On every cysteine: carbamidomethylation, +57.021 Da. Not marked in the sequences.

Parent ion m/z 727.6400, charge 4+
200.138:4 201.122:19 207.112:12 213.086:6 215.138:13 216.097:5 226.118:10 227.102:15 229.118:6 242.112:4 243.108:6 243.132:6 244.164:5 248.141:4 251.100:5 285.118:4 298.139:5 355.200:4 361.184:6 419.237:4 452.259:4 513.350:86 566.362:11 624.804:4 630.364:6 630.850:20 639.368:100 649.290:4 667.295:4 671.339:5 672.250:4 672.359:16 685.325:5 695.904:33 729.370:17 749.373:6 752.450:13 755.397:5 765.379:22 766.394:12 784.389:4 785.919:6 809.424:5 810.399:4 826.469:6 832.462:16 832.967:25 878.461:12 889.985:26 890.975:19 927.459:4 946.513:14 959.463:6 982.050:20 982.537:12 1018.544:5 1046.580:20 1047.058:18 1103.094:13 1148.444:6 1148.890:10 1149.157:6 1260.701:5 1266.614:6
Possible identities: {"GNASGTTLLEALDCILPPTRPTDKPLR as its M+1 isotope": "fair", "GN(deam)ASGTTLLEALDCILPPTRPTDKPLR": "speculative"}
The 1 Da shift has two readings: isotope or deamidation.
Measured neutral mass: 2906.531 Da (M+1 peak)
Assigned peaks (best match):
ion	m/z
int(LD-CO)	201.122
int(TL)	215.138
int(ASG)	216.097
int(LD)	229.118
b3	243.108
int(LE)	243.132
int(PPTR)	452.259
y4	513.350
y11-H2O++	630.364
y11-NH3++	630.850
y11++	639.368
b8-NH3	685.325
y12++	695.904
y13++	752.450
y7	826.469
y14++	832.462
y14++ isotope	832.967
y15++	889.985
b10-NH3	927.459
y16++	946.513
y17++	982.050
y18++	1046.580
y19++	1103.094
y22++	1260.701

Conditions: Sample species: Homo sapiens. The sample: material: lymph node metastasis tissue; clinical group: metastatic melanoma; extract: tryptic peptides, SCX fractionated; method: nano-LC C18, Q Exactive top10 DDA; fraction: SCX fraction 500 mM KCl. MS/MS fragmentation: HCD.